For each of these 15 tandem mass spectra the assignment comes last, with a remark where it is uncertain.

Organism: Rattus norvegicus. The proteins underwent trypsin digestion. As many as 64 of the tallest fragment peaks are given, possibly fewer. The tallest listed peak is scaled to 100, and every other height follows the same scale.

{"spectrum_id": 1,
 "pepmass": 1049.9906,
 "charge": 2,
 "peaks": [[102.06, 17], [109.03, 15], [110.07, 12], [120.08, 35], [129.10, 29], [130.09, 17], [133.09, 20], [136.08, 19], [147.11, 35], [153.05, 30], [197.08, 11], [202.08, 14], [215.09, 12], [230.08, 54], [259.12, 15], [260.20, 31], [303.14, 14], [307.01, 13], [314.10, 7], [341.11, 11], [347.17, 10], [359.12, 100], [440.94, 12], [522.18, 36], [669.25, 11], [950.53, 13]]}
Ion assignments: 102.06: imm(E); 110.07: imm(H); 120.08: imm(F); 129.10: y1-H2O; 130.09: y1-NH3; 136.08: imm(Y); 147.11: y1; 202.08: a2; 230.08: b2; 260.20: y2; 341.11: b3-H2O; 359.12: b3; 522.18: b4; 669.25: b5; 950.53: y9
Peptide matches:
1) [Carbamidomethyl]-DGEYFVEHDGGNTFTILK - about even

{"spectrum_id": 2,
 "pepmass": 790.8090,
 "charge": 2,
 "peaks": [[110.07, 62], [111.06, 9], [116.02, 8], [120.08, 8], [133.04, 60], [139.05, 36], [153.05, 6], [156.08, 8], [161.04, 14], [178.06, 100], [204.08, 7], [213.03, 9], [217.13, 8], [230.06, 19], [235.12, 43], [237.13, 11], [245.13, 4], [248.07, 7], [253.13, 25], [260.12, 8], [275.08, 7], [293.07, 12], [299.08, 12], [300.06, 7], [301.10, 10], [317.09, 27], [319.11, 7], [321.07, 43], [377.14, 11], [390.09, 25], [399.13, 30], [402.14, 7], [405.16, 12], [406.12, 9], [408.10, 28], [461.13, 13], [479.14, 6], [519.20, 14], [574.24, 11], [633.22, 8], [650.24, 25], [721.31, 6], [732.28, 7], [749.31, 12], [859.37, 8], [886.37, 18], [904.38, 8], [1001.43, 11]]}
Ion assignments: 110.07: imm(H); 120.08: imm(F); 133.04: a1; 235.12: y2-H2O; 253.13: y2; 260.12: internal SAT; 293.07: a2; 301.10: internal C[Carbamidomethyl]SA-H2O; 319.11: internal C[Carbamidomethyl]SA; 321.07: b2; 390.09: b3-H2O; 405.16: internal PFC[Carbamidomethyl]; 406.12: internal C[Carbamidomethyl]NM; 408.10: b3; 461.13: b4-H2O; 479.14: b4; 519.20: internal PFC[Carbamidomethyl]N; 650.24: internal PFC[Carbamidomethyl]NM; 749.31: internal PFC[Carbamidomethyl]NMV; 904.38: y7; 1001.43: y8
Peptide matches:
1) C[Carbamidomethyl]C[Carbamidomethyl]SATPFC[Carbamidomethyl]NMVHP - almost certain
Theoretical neutral mass: 1579.6040 Da
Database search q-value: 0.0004
Taxon: Rattus norvegicus

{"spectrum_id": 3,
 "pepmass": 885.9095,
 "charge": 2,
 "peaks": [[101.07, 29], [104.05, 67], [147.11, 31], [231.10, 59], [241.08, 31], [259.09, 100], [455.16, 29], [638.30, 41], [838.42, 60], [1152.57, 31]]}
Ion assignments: 101.07: imm(Q); 104.05: imm(M); 147.11: y1; 231.10: a2; 241.08: b2-H2O; 259.09: b2; 638.30: y5; 838.42: y7; 1152.57: y10
Peptide matches:
1) EEMTQSQVSITC[Carbamidomethyl]MVK - highly likely
Theoretical neutral mass: 1769.7998 Da
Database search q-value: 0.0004

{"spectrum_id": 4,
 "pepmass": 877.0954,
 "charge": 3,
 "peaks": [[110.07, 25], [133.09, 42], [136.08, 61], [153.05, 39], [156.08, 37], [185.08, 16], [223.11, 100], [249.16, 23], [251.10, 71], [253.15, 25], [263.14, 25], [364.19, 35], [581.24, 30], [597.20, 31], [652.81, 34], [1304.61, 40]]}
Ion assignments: 110.07: imm(H); 136.08: imm(Y); 156.08: y1; 223.11: a2; 251.10: b2; 364.19: b3; 652.81: y11 2+; 1304.61: y11
Peptide matches:
1) SYIYLDTEAGVLPC[Carbamidomethyl]NQIHTVQAH - about even

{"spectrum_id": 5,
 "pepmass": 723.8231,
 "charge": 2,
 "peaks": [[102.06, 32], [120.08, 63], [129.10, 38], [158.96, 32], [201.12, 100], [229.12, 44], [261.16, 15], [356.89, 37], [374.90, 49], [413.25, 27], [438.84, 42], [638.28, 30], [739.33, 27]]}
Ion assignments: 102.06: imm(E); 120.08: imm(F); 129.10: y1-H2O; 201.12: a2; 229.12: b2; 261.16: y2; 638.28: y5; 739.33: y6
Peptide matches:
1) VEGSSFTTFDDNK - highly likely
Theoretical neutral mass: 1445.6311 Da
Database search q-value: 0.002
Taxon: Rattus norvegicus

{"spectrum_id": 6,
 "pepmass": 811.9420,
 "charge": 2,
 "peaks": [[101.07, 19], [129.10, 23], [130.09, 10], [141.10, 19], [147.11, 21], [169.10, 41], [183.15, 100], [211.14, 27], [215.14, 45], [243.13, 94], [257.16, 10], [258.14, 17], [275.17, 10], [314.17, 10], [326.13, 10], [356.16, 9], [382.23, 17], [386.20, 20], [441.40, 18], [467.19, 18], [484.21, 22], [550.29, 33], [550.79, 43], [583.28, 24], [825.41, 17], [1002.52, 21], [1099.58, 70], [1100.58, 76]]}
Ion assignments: 101.07: imm(Q); 129.10: y1-H2O; 130.09: y1-NH3; 141.10: internal AP-CO; 147.11: y1; 169.10: internal AP; 183.15: internal PL-CO; 211.14: internal PL; 215.14: a2; 243.13: b2; 257.16: y2-H2O; 258.14: y2-NH3; 275.17: y2; 314.17: b3; 356.16: internal PGSN; 386.20: y3-H2O; 484.21: internal PGSNQ; 550.29: y10 2+; 550.79: y10 2+ M+1; 583.28: internal PGSNQV; 1002.52: y9; 1099.58: y10; 1100.58: y10 M+1
Peptide matches:
1) LEAPLPGSNQVLEQK - highly likely
Theoretical neutral mass: 1621.8675 Da
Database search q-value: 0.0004
Taxon: Rattus norvegicus

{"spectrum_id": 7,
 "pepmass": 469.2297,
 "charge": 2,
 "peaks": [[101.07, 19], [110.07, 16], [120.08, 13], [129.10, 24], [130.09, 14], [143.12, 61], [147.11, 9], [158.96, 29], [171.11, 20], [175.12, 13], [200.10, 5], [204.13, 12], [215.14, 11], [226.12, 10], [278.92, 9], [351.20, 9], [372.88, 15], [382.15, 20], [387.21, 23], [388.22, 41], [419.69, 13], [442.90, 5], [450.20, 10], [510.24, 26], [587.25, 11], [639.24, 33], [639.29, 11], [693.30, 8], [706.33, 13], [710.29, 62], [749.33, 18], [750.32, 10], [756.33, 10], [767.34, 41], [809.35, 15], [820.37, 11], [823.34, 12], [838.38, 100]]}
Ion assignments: 101.07: imm(Q); 110.07: imm(H); 120.08: imm(F); 129.10: y1-H2O; 130.09: y1-NH3; 143.12: a2; 147.11: y1; 171.11: b2; 200.10: internal AQ; 204.13: y2; 351.20: y3; 419.69: y7 2+; 450.20: b4; 587.25: b5; 639.29: y5; 749.33: y6-H2O; 750.32: y6-NH3; 767.34: y6; 820.37: y7-H2O; 838.38: y7
Peptide matches:
1) VAQEHFGK with a sodium ion in place of a proton (+21.982 Da); the site is not settled - highly likely

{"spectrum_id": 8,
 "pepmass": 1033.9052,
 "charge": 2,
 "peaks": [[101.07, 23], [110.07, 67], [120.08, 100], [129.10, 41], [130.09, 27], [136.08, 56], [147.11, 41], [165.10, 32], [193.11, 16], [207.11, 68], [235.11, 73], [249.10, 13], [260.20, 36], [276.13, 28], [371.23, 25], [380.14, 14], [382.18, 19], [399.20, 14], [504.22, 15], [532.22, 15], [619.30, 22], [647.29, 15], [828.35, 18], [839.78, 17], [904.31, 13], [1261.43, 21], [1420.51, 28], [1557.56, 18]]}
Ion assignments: 101.07: imm(Q); 110.07: imm(H); 120.08: imm(F); 129.10: y1-H2O; 130.09: y1-NH3; 136.08: imm(Y); 147.11: y1; 207.11: a2; 235.11: b2; 260.20: y2; 276.13: internal FQ; 371.23: y3-H2O; 382.18: b3; 619.30: a5; 647.29: b5; 828.35: y6; 839.78: b13 2+; 904.31: b14 2+; 1420.51: y11; 1557.56: y12
Peptide matches:
1) AYFQHMEC[Carbamidomethyl]GDEC[Carbamidomethyl]QELK plus a sodium ion in place of a proton (+21.982 Da), site not determined - highly likely
Taxon: Rattus norvegicus

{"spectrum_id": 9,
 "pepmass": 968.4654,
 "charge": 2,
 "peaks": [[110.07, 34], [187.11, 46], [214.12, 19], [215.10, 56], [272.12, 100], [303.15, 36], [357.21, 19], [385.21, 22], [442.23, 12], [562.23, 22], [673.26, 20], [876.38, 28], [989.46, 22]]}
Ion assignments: 110.07: imm(H); 187.11: a2; 214.12: internal VN; 215.10: b2; 272.12: b3; 303.15: y2; 357.21: a4; 385.21: b4; 562.23: y5; 673.26: y6-NH3; 876.38: y8; 989.46: y9
Peptide matches:
1) DVGLVNYWISVQGSDHF - highly likely
Theoretical neutral mass: 1934.9163 Da
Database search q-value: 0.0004
Taxon: Rattus norvegicus

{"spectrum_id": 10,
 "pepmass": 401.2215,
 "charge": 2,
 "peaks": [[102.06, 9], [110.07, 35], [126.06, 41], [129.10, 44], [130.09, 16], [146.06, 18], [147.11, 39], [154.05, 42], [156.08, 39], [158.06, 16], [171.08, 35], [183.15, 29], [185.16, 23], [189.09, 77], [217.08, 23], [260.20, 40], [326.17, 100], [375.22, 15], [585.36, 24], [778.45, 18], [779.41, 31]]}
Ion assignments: 102.06: imm(E); 129.10: y1-H2O; 130.09: y1-NH3; 147.11: y1; 189.09: a2; 217.08: b2; 260.20: y2; 326.17: internal PLD; 375.22: y3; 585.36: y5
Peptide matches:
1) SEPLDIK - almost certain
Theoretical neutral mass: 800.4280 Da
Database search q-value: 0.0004
Taxon: Rattus norvegicus

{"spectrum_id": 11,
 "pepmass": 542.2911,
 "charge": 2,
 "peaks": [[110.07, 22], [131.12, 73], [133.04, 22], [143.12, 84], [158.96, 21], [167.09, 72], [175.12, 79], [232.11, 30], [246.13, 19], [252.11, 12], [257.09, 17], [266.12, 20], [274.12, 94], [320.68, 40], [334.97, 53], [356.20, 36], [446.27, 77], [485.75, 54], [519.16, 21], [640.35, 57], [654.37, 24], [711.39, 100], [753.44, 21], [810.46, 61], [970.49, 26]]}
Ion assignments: 110.07: imm(H); 133.04: imm(C(cam)); 175.12: y1; 246.13: a2; 252.11: internal H[Carbamidomethyl]G; 266.12: internal AH[Carbamidomethyl]; 274.12: b2; 320.68: y5 2+; 356.20: y6 2+; 446.27: y4; 485.75: y8 2+; 640.35: y5; 711.39: y6; 810.46: y7; 970.49: y8
Peptide matches:
1) LC[Carbamidomethyl]VAH[Carbamidomethyl]GITR - more likely than not

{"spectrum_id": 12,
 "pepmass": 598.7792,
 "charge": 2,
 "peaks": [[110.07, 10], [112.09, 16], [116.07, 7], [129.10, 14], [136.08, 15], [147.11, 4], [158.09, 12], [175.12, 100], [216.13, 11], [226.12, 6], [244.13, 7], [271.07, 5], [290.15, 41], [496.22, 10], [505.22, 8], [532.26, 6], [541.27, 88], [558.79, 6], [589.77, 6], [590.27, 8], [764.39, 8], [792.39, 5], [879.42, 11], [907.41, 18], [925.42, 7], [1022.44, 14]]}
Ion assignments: none made
Peptide matches: no reliable match

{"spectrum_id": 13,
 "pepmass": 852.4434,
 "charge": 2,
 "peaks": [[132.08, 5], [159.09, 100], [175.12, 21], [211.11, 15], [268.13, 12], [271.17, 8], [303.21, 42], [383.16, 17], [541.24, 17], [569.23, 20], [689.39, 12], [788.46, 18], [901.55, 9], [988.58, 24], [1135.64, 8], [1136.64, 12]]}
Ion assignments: 159.09: imm(W); 175.12: y1; 211.11: b2; 268.13: b3; 303.21: y2; 383.16: b4; 541.24: a5; 569.23: b5; 689.39: y6; 788.46: y7; 901.55: y8; 988.58: y9; 1135.64: y10
Peptide matches:
1) LN[Ammonia-loss]GDWFSIVLASDKR - more likely than not

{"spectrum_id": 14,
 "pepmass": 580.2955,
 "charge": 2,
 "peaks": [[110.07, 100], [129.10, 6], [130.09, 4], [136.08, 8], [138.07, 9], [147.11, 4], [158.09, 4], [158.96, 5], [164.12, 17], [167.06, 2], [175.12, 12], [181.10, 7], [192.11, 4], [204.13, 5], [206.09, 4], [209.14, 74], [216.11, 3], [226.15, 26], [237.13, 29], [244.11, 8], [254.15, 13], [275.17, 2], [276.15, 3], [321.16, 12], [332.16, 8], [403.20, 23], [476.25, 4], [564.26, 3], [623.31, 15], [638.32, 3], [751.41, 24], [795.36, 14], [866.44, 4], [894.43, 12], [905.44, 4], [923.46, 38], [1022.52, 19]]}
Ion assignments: none made
Peptide matches: no peptide assigned

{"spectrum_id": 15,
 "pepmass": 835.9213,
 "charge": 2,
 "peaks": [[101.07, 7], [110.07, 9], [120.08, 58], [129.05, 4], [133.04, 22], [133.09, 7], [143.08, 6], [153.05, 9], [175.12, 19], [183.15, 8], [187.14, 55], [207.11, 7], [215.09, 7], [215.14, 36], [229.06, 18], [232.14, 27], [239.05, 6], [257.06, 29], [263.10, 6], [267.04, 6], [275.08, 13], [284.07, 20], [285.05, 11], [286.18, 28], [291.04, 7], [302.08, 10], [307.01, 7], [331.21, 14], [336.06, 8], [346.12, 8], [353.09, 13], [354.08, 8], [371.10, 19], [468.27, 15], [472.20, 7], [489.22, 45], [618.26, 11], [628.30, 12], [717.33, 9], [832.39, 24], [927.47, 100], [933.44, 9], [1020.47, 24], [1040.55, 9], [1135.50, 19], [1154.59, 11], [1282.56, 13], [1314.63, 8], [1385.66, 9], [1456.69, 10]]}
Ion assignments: 133.04: imm(C(cam)); 143.08: internal AA; 175.12: y1; 187.14: a2; 215.14: b2; 275.08: internal C[Carbamidomethyl]N; 286.18: b3; 346.12: internal AC[Carbamidomethyl]N; 472.20: y4-NH3; 489.22: y4; 618.26: y5; 717.33: y6; 927.47: y8; 1040.55: y9; 1154.59: y10; 1314.63: y11; 1385.66: y12; 1456.69: y13
Peptide matches:
1) TIAAC[Carbamidomethyl]NLPIVQ[Deamidated]GPC[Carbamidomethyl]R - almost certain
Theoretical neutral mass: 1669.8280 Da
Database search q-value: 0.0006
Taxon: Rattus norvegicus